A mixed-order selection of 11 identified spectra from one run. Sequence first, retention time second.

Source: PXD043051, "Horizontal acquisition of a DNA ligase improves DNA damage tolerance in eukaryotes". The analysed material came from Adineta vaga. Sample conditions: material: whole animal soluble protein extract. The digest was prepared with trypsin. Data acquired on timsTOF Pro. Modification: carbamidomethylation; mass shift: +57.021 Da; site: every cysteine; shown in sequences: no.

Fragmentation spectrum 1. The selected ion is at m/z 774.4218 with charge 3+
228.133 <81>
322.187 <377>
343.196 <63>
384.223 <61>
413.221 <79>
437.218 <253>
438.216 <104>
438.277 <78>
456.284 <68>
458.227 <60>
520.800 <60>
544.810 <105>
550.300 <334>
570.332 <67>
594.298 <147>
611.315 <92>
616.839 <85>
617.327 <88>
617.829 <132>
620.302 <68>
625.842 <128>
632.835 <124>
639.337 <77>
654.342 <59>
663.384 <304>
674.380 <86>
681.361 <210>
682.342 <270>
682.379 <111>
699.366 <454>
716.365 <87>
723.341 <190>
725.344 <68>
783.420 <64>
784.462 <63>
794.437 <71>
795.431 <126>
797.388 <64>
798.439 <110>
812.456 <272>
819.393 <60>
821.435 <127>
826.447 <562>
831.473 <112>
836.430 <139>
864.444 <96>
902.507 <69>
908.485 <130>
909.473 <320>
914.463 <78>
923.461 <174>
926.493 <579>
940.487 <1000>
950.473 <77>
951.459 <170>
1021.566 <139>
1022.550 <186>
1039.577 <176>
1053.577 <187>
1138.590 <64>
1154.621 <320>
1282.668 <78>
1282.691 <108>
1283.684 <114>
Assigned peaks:
  322.187 y2
  437.218 y3
  550.300 y4
  663.384 y5
  826.447 y6
  940.487 y7
  1053.577 y8
  1154.621 y9
  1282.668 y10
  456.284 b4
  570.332 b5
  699.366 b6
  812.456 b7
  926.493 b8
  1039.577 b9
  923.461 y7-NH3
  632.835 y10-H2O²⁺
  438.277 b4-H2O
  681.361 b6-H2O
  682.342 b6-NH3
  794.437 b7-H2O
  795.431 b7-NH3
  908.485 b8-H2O
  909.473 b8-NH3
  1021.566 b9-H2O
  1022.550 b9-NH3
  784.462 a7
  228.133 int(LN)
  343.196 int(IQT)
  458.227 int(LTNE)
Likeliest peptide: QLLTNELNIQTINYILDFR
Posterior probability: 99%
Likely co-fragmented peptide: TTIGMDISPIDLINIESFANR (3+, m/z 774.07): y5 594.298, y6 723.341, b8 819.393, y7 836.430, y8 950.473
RT (min): 97.0

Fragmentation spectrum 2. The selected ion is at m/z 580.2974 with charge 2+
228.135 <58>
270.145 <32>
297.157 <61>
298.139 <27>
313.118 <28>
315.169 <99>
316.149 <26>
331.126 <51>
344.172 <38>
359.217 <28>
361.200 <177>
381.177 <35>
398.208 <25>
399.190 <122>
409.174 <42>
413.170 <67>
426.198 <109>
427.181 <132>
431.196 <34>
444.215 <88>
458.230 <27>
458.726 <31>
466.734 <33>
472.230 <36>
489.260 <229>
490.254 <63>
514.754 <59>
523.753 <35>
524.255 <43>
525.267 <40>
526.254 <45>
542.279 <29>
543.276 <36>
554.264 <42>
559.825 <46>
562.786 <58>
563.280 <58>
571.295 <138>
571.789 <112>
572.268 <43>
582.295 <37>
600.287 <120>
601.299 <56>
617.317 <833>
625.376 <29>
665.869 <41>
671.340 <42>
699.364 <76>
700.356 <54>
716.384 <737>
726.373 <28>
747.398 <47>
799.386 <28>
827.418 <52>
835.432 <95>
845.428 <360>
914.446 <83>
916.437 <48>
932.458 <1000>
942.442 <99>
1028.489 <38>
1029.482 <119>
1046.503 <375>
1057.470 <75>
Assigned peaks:
  361.200 y2
  489.260 y3
  617.317 y4
  716.384 y5
  845.428 y6
  932.458 y7
  466.734 y7²⁺
  1046.503 y8
  523.753 y8²⁺
  228.135 b2
  315.169 b3
  444.215 b4
  543.276 b5
  671.340 b6
  799.386 b7
  344.172 y2-NH3
  472.230 y3-NH3
  600.287 y4-NH3
  699.364 y5-NH3
  827.418 y6-H2O
  914.446 y7-H2O
  1028.489 y8-H2O
  1029.482 y8-NH3
  514.754 y8-H2O²⁺
  297.157 b3-H2O
  298.139 b3-NH3
  426.198 b4-H2O
  427.181 b4-NH3
  525.267 b5-H2O
  526.254 b5-NH3
  571.295 p-H2O²⁺
  571.789 p-NH3²⁺
  316.149 int(SEV)
  331.126 int(NSE)
  524.255 y8²⁺ M+1
Likeliest peptide: LNSEVQQWR
Posterior probability: 99%
RT (min): 27.3

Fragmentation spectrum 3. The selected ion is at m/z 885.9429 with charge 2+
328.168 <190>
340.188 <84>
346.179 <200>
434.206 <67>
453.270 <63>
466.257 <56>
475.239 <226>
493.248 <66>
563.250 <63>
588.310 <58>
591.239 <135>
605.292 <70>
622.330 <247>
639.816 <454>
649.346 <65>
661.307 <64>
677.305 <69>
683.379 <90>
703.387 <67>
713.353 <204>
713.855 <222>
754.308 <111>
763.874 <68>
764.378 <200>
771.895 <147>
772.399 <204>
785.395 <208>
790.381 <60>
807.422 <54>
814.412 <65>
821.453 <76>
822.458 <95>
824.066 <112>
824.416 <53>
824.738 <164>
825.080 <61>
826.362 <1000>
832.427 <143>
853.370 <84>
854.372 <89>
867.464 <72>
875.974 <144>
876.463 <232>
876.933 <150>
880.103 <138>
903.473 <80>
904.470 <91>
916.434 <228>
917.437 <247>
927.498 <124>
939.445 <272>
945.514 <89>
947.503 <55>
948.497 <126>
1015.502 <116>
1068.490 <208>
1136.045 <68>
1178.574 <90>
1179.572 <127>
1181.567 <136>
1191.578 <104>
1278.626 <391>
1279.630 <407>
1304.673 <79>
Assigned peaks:
  826.362 y6
  939.445 y7
  1068.490 y8
  1181.567 y9
  1278.626 y10
  639.816 y10²⁺
  713.353 y11²⁺
  763.874 y12²⁺
  346.179 b3
  493.248 b4
  703.387 b6
  832.427 b7
  945.514 b8
  328.168 b3-H2O
  475.239 b4-H2O
  814.412 b7-H2O
  927.498 b8-H2O
  876.933 p-H2O²⁺
  340.188 int(PLE)
  453.270 int(PLEI)
  713.855 y11²⁺ M+1
  1279.630 y10 M+1
Likeliest peptide: IMTFPLEIPCEQHR
Posterior probability: 99%
Likely co-fragmented peptide: ADQFEYVMYGQVYR (2+, m/z 884.91): b5 591.239, y5 622.330, b6 754.308, y6 785.395, b7 853.370, y7 916.434, y8 1015.502, y9 1178.574
RT (min): 66.4

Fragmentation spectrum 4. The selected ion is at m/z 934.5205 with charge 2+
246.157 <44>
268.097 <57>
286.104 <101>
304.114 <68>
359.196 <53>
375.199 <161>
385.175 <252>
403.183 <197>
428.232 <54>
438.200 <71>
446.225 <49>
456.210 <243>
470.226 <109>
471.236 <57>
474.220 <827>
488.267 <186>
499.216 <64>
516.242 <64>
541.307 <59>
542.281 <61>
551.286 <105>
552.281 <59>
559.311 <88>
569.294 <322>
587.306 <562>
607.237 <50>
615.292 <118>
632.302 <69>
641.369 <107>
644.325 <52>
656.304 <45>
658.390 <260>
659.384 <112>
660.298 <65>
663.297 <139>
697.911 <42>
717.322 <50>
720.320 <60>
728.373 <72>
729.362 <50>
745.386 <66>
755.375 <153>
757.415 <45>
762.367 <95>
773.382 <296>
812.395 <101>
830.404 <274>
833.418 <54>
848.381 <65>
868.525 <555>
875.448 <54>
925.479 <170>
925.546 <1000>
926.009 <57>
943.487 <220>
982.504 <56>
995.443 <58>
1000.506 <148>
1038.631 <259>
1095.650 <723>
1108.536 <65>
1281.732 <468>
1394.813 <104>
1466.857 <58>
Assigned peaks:
  246.157 y2
  375.199 y3
  658.390 y6
  868.525 y8
  925.546 y9
  1038.631 y10
  1095.650 y11
  1281.732 y12
  641.369 y12²⁺
  1394.813 y13
  697.911 y13²⁺
  304.114 b3
  403.183 b4
  474.220 b5
  587.306 b6
  773.382 b7
  830.404 b8
  943.487 b9
  1000.506 b10
  286.104 b3-H2O
  385.175 b4-H2O
  456.210 b5-H2O
  569.294 b6-H2O
  755.375 b7-H2O
  812.395 b8-H2O
  925.479 b9-H2O
  982.504 b10-H2O
  446.225 a5
  559.311 a6
  745.386 a7
  926.009 p-NH3²⁺
  428.232 int(AIWG)
Likeliest peptide: DSTVAIWGLGPIGLLEAR
Posterior probability: 99%
RT (min): 97.1

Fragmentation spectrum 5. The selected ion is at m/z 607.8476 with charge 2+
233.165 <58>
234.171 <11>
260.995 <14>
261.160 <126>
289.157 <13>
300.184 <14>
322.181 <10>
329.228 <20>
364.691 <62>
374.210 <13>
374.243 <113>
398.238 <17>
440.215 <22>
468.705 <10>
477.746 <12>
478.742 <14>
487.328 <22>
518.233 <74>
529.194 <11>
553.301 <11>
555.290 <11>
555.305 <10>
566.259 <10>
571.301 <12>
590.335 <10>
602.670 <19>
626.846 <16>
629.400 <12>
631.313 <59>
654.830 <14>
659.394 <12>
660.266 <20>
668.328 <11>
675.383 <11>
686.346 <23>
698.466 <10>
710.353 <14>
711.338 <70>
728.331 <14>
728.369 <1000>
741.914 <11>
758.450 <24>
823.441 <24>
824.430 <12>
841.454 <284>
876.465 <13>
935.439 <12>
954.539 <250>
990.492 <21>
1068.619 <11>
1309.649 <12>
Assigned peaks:
  518.233 y4
  631.313 y5
  728.369 y6
  364.691 y6²⁺
  841.454 y7
  954.539 y8
  261.160 b2
  374.243 b3
  487.328 b4
  710.353 y6-H2O
  711.338 y6-NH3
  823.441 y7-H2O
  824.430 y7-NH3
  233.165 a2
  440.215 int(PIND)
Likeliest peptide: FLILPINDNR
Posterior probability: 99%
RT (min): 68.5

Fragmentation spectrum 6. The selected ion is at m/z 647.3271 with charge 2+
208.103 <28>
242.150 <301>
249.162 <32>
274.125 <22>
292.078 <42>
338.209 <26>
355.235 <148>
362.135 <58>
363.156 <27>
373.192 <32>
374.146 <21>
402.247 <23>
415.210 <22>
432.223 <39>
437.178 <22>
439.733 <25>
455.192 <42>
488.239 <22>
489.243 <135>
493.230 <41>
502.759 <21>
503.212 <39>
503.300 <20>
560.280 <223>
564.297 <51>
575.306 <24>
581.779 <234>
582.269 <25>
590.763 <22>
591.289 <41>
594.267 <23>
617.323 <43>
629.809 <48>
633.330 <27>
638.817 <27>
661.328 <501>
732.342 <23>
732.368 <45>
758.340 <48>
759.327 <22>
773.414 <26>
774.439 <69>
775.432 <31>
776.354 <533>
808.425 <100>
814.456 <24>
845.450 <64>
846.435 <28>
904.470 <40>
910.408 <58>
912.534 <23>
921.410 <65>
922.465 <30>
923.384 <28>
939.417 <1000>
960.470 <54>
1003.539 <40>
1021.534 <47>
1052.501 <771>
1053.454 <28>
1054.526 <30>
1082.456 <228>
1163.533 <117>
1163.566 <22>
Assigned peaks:
  432.223 y3
  489.243 y4
  560.280 y5
  661.328 y6
  776.354 y7
  939.417 y8
  1052.501 y9
  242.150 b2
  355.235 b3
  633.330 b5
  758.340 y7-H2O
  759.327 y7-NH3
  921.410 y8-H2O
  1163.533 y10-NH3
  581.779 y10-H2O²⁺
  582.269 y10-NH3²⁺
  338.209 b3-NH3
  638.817 p-NH3²⁺
  493.230 int(IYDT)
Likeliest peptide: LQIYDTAGQER
Posterior probability: 99%
RT (min): 31.9

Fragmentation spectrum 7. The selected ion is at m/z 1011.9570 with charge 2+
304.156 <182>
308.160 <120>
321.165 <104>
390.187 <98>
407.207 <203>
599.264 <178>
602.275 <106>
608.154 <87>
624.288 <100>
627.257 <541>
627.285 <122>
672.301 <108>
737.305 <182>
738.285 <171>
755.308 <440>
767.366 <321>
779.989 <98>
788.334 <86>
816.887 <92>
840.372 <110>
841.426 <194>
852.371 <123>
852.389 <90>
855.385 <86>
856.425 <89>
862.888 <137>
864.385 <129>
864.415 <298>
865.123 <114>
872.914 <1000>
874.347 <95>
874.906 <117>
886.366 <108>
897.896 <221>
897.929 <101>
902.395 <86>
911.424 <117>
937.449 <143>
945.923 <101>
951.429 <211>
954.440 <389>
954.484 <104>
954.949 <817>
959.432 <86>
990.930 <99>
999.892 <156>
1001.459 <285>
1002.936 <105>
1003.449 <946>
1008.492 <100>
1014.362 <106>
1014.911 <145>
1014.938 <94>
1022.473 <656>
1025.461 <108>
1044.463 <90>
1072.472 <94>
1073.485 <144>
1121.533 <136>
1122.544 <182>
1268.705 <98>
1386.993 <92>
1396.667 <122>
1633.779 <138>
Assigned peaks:
  407.207 y3
  951.429 y9
  1022.473 y10
  1121.533 y11
  1396.667 y13
  767.366 y14²⁺
  872.914 y16²⁺
  954.440 y17²⁺
  627.257 b5
  755.308 b6
  902.395 b7
  1001.459 b8
  1072.472 b9
  390.187 y3-NH3
  864.385 y16-NH3²⁺
  945.923 y17-NH3²⁺
  737.305 b6-H2O
  738.285 b6-NH3
  1002.936 p-H2O²⁺
  1003.449 p-NH3²⁺
  624.288 int(PNHQF)
  954.949 y17²⁺ M+1
  1122.544 y11 M+1
Likeliest peptide: DYPNHQFVAGGSTQNTMR
Posterior probability: 99%
RT (min): 31.5

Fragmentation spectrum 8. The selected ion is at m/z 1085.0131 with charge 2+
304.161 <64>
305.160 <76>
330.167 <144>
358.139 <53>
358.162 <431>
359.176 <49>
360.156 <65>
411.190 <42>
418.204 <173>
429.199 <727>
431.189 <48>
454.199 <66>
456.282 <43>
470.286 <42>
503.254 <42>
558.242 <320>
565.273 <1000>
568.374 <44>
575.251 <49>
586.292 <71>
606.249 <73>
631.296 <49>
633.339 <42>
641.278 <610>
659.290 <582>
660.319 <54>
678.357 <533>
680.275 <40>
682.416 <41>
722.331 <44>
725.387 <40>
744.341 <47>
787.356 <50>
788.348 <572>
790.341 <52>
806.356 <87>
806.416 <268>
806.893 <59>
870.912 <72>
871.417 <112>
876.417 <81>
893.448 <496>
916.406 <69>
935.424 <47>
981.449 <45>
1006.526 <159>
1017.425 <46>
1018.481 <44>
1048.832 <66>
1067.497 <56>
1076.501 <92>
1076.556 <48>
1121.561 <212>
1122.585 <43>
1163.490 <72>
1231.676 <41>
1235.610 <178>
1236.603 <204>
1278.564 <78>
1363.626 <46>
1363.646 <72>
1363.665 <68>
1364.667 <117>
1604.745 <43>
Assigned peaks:
  304.161 y2
  418.204 y3
  565.273 y4
  678.357 y5
  806.416 y6
  893.448 y7
  1006.526 y8
  1121.561 y9
  1235.610 y10
  1363.665 y11
  870.912 y14²⁺
  358.162 b3
  429.199 b4
  558.242 b5
  659.290 b6
  806.356 b7
  1163.490 b10
  1604.745 b14
  876.417 y7-NH3
  411.190 b4-H2O
  641.278 b6-H2O
  788.348 b7-H2O
  916.406 b8-H2O
  330.167 a3
  631.296 a6
  1076.501 p-NH3²⁺
  358.139 int(QND)
  871.417 y14²⁺ M+1
  1236.603 y10 M+1
Likeliest peptide: [+42.0106]-SDLAETFQNDISQIFNER
Posterior probability: 99%
RT (min): 100.8

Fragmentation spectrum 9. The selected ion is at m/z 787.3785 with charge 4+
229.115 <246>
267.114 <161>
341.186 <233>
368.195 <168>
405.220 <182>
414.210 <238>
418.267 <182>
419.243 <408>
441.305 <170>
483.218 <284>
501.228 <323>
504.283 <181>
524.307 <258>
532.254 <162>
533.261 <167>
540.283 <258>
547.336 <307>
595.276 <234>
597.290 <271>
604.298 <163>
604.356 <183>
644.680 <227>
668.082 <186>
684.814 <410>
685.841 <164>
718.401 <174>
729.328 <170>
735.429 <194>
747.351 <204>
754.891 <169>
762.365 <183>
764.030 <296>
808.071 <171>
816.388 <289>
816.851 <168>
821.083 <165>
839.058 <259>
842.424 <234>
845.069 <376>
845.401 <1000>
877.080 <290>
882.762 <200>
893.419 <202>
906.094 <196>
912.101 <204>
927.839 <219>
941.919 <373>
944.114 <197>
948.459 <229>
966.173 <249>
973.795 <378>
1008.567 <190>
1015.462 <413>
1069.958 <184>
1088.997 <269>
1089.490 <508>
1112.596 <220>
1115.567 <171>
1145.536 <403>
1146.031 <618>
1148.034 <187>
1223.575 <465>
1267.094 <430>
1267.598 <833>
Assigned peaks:
  419.243 y3
  547.336 y4
  604.356 y5
  718.401 y6
  948.459 y8
  684.814 y11²⁺
  941.919 y15²⁺
  1015.462 y16²⁺
  1088.997 y17²⁺
  1145.536 y18²⁺
  764.030 y18³⁺
  1223.575 y20²⁺
  1267.094 y21²⁺
  845.069 y21³⁺
  882.762 y22³⁺
  229.115 b2
  501.228 b5
  816.388 y7-NH3
  483.218 b5-H2O
  597.290 b6-NH3
  845.401 y21³⁺ M+1
  1089.490 y17²⁺ M+1
  1146.031 y18²⁺ M+1
  1267.598 y21²⁺ M+1
Likeliest peptide: DLANSISGVIFFHETFYQEDDNGKPFR
Posterior probability: 99%
RT (min): 91.5

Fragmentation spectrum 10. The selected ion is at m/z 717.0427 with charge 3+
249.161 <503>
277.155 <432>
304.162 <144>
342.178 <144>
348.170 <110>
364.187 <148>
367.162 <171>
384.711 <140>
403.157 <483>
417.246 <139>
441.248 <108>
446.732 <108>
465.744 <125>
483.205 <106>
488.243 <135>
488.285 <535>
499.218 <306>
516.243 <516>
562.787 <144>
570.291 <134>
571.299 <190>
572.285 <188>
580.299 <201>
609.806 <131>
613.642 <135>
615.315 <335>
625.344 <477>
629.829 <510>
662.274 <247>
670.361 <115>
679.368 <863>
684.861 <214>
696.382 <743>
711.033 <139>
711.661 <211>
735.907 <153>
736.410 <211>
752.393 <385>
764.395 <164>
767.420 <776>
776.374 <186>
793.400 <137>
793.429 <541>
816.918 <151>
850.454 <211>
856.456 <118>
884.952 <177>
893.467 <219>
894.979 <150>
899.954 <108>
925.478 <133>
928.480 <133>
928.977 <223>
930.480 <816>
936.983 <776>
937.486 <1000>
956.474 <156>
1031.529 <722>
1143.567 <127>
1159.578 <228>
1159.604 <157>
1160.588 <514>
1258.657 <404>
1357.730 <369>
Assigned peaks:
  304.162 y2
  417.246 y3
  488.285 y4
  625.344 y5
  696.382 y6
  767.420 y7
  930.480 y8
  465.744 y8²⁺
  1031.529 y9
  1159.578 y10
  580.299 y10²⁺
  1258.657 y11
  629.829 y11²⁺
  1357.730 y12
  679.368 y12²⁺
  735.907 y13²⁺
  893.467 y16²⁺
  936.983 y17²⁺
  277.155 b2
  364.187 b3
  571.299 y10-H2O²⁺
  670.361 y12-H2O²⁺
  884.952 y16-NH3²⁺
  928.480 y17-NH3²⁺
  662.274 b6-NH3
  249.161 a2
  711.033 p-H2O³⁺
  342.178 int(NNI)
  403.157 int(SSNN)
  441.248 int(NNIV)
  736.410 y13²⁺ M+1
  928.977 y17-NH3²⁺ M+1
  937.486 y17²⁺ M+1
Likeliest peptide: YLSSNNIVVQTYAAHAIER
Posterior probability: 99%
RT (min): 55.3

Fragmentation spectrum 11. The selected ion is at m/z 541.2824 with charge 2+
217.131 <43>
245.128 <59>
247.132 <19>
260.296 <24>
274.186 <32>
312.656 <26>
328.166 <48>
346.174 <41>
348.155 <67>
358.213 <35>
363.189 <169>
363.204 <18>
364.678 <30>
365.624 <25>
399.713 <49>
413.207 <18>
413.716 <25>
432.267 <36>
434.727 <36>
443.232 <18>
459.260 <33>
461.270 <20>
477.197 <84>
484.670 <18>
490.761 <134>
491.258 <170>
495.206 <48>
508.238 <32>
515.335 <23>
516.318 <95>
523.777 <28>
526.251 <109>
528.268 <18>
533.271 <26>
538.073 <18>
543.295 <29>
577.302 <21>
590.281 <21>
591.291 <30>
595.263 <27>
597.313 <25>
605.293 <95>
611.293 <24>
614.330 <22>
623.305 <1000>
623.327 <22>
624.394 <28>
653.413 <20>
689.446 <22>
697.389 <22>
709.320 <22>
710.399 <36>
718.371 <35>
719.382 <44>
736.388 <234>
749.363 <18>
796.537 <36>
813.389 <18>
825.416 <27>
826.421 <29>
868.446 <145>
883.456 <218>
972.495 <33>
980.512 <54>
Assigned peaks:
  363.189 y3
  526.251 y4
  623.305 y5
  736.388 y6
  883.456 y7
  980.512 y8
  490.761 y8²⁺
  346.174 b3
  459.260 b4
  719.382 b6
  508.238 y4-H2O
  605.293 y5-H2O
  718.371 y6-H2O
  328.166 b3-H2O
  245.128 int(PF)
  348.155 int(PYS)
  358.213 int(PFI)
  477.197 int(PYSE)
Likeliest peptide: TPFIPYSEK
Posterior probability: 99%
RT (min): 41.2